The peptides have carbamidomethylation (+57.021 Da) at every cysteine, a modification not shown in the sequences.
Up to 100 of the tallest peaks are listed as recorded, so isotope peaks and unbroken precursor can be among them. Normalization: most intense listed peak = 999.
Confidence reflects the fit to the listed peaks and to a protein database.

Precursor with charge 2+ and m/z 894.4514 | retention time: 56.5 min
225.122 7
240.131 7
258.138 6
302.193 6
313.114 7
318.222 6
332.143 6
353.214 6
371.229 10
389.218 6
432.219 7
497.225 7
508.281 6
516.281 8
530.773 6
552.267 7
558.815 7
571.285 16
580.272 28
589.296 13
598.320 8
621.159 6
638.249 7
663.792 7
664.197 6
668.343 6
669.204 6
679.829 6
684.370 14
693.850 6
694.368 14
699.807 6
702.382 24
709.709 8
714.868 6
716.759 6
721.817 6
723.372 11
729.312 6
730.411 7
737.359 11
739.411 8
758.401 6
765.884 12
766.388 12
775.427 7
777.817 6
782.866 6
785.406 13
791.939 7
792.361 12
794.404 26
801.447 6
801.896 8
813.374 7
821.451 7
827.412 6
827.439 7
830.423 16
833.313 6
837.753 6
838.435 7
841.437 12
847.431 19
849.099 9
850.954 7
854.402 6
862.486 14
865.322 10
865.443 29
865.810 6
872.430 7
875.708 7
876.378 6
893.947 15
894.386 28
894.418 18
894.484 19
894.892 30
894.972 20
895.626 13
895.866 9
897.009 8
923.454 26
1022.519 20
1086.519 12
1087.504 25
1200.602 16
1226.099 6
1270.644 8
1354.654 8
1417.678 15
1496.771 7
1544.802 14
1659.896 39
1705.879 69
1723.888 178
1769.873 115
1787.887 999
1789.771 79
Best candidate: EKLM[Oxidation]ALYETISQAM[Oxidation]K, very likely, 90%
Chemical formula: C77H130N18O26S2 | Precursor error: +2.1 ppm | Intensity explained: 52% | Cleavages seen: 8 of 14 | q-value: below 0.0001 | Measured neutral mass: 1786.888 Da
Assignments:
580.272	y5
794.404	y7
923.454	y8
1086.519	y9
1270.644	y11
1417.678	y12
765.884	y13^2+
371.229	b3
589.296	b5
702.382	b6
865.443	b7
730.411	y7-CH4SO
240.131	b2-H2O
353.214	b3-H2O
571.285	b5-H2O
684.370	b6-H2O
801.447	b7-CH4SO
847.431	b7-H2O
1787.887	p
766.388	y13^2+ 13C

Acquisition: Digest: trypsin. Measurements were performed with timsTOF Pro as the instrument.